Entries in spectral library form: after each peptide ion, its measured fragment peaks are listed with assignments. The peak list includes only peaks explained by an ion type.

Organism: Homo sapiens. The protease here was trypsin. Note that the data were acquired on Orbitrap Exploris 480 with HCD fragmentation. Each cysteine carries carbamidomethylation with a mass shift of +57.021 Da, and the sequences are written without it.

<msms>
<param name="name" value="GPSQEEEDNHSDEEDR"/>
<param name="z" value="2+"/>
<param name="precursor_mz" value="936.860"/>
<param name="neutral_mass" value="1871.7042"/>
<masses>127.087 155.082 175.119 242.114 290.147 352.161 370.174 481.204 482.189 548.231 663.261 750.294 807.797 816.309 859.824 872.328 887.348 908.350 927.852 928.352 1001.391 1116.422 1123.437 1245.464 1325.480 1374.499 1503.550 1698.604 1718.630</masses>
<heights>38 15 30 14 19 10 12 11 12 33 22 52 25 11 20 12 41 29 59 100 34 35 20 49 11 43 47 19 27</heights>
<label>"a2+" "b2+" "y1+" "b3+" "y2+" "b4-H2O+" "b4+" "b5-H2O+" "b5-NH3+" "y4+" "y5+" "y6+" "y13-NH3++" "y13++" "y14++" "b8+" "y7+" "y15++" "prec-H2O++" "prec-NH3++" "y8+" "y9+" "b10+" "y10+" "b12+" "y11+" "y12+" "b15+" "y14+"</label>
</msms>
Probability: 99%

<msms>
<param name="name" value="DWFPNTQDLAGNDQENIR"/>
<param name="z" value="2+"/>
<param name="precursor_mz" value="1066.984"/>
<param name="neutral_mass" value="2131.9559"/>
<masses>120.081 159.092 175.119 184.108 212.103 230.114 274.119 284.104 288.203 295.141 302.114 313.152 402.246 441.209 531.288 556.236 659.348 669.320 774.375 833.894 834.386 842.898 888.416 907.928 916.433 945.439 1016.477 1129.560 1244.588 1355.622 1372.646 1473.697 1570.707 1587.734 1684.790</masses>
<heights>29 19 27 6 34 6 48 16 8 7 76 22 16 15 9 28 38 8 16 17 34 47 14 11 20 100 78 55 55 10 27 28 6 15 79</heights>
<label>"imm F" "imm W" "y1+" "int(PN-CO)" "int(PN)" "int(TQ)" "a2+" "b2-H2O+" "y2+" "int(PNT-H2O)" "b2+" "int(PNT)" "y3+" "int(PNTQ)" "y4+" "int(PNTQD)" "y5+" "int(PNTQDL)" "y6+" "y15-H2O++" "y15-NH3++" "y15++" "y7+" "y16-NH3++" "y16++" "y8+" "y9+" "y10+" "y11+" "y12-NH3+" "y12+" "y13+" "y14-NH3+" "y14+" "y15+"</label>
</msms>
Probability: 99%

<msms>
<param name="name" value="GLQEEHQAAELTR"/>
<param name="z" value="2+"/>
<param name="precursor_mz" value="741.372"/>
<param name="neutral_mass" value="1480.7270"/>
<masses>143.118 171.113 175.120 230.114 258.109 259.140 266.126 267.109 276.168 299.172 371.192 387.153 389.252 428.214 463.247 518.296 519.260 527.770 557.258 583.285 589.331 592.289 647.315 647.808 656.319 660.369 666.322 694.318 712.862 732.368 732.862 770.417 771.403 788.427 822.375 893.413 925.487 964.451 1036.523 1054.531 1093.490 1165.562 1183.572 1206.574 1294.599 1311.628</masses>
<heights>35 19 28 4 13 5 6 4 8 19 4 6 20 12 22 12 6 6 5 8 26 10 28 42 19 62 15 22 9 15 34 6 11 79 20 13 100 9 6 49 13 8 62 6 6 13</heights>
<label>"a2+" "b2+" "y1+" "int(QE-CO)" "int(QE)" "y2-NH3+" "int(HQ)" "int(EH)" "y2+" "b3+" "int(LQE)" "int(QEE)" "y3+" "b4+" "y8++" "y4+" "y9-NH3++" "y9++" "b5+" "y10-H2O++" "y5+" "y10++" "y11-H2O++" "y11-NH3++" "y11++" "y6+" "a6+" "b6+" "y12++" "prec-H2O++" "prec-NH3++" "y7-H2O+" "y7-NH3+" "y7+" "b7+" "b8+" "y8+" "b9+" "y9-H2O+" "y9+" "b10+" "y10-H2O+" "y10+" "b11+" "y11-NH3+" "y11+"</label>
</msms>
Probability: 99%

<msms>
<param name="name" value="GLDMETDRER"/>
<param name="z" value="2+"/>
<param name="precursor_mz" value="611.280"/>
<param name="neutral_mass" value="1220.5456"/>
<masses>143.118 171.113 175.120 286.140 304.161 338.671 460.265 468.715 526.226 602.276 602.782 659.310 788.357 919.395 1019.445 1034.423 1047.436</masses>
<heights>60 29 58 32 12 10 18 100 16 16 20 22 22 22 10 32 13</heights>
<label>"a2+" "b2+" "y1+" "b3+" "y2+" "y5++" "y3+" "y7++" "y8++" "prec-H2O++" "prec-H2O++ iso1" "y5-NH3+" "y6-NH3+" "y7-NH3+" "a9+" "y8-NH3+" "b9+"</label>
</msms>
Probability: 99%

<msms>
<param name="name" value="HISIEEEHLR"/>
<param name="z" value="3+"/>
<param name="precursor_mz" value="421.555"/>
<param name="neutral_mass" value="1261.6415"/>
<masses>158.093 173.129 175.120 201.124 213.135 223.156 241.083 249.099 251.151 259.094 267.109 268.652 277.657 288.204 320.173 333.173 338.183 342.178 397.694 406.699 408.235 415.552 423.274 425.263 433.256 451.267 463.240 506.758 536.295 552.314 554.306 563.302 580.310 665.339 683.348 709.352 794.380 812.391 838.397 925.476 994.498 1012.507</masses>
<heights>4 94 43 30 39 100 5 7 60 5 5 17 7 37 12 13 19 4 18 9 6 12 5 52 22 23 7 16 8 4 43 6 25 13 56 15 25 94 10 14 6 27</heights>
<label>"y1-NH3+" "int(IS-CO)" "y1+" "int(IS)" "y3++" "a2+" "int(EE-H2O)" "int(EH-H2O)" "b2+" "int(EE)" "int(EH)" "y4-H2O++" "y4++" "y2+" "b3-H2O+" "y5-H2O++" "b3+" "y5++" "y6-H2O++" "y6++" "y3-NH3+" "prec-H2O+++" "a4+" "y3+" "b4-H2O+" "b4+" "y7++" "y8++" "y4-H2O+" "a5+" "y4+" "y9++" "b5+" "y5-H2O+" "y5+" "b6+" "y6-H2O+" "y6+" "b7+" "y7+" "y8-H2O+" "y8+"</label>
</msms>
Probability: 99%

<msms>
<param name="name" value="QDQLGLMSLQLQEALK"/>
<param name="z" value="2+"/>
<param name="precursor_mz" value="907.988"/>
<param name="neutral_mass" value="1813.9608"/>
<masses>129.103 130.086 147.113 171.113 201.124 226.083 227.067 242.150 244.093 260.197 331.234 354.142 355.125 372.152 460.278 468.209 525.231 588.335 638.314 701.422 829.474 898.983 1029.594 1160.635 1273.720 1330.740 1443.826</masses>
<heights>37 12 28 15 11 13 11 11 32 10 11 14 49 49 14 16 43 19 13 24 22 22 68 81 24 100 30</heights>
<label>"y1-H2O+" "y1-NH3+" "y1+" "int(LG)" "int(SL)" "b2-H2O+" "b2-NH3+" "int(QL)" "b2+" "y2+" "y3+" "b3-H2O+" "b3-NH3+" "b3+" "y4+" "b4-NH3+" "b5-NH3+" "y5+" "b6-NH3+" "y6+" "y7+" "prec-H2O++" "y9+" "y10+" "y11+" "y12+" "y13+"</label>
</msms>
Probability: 99%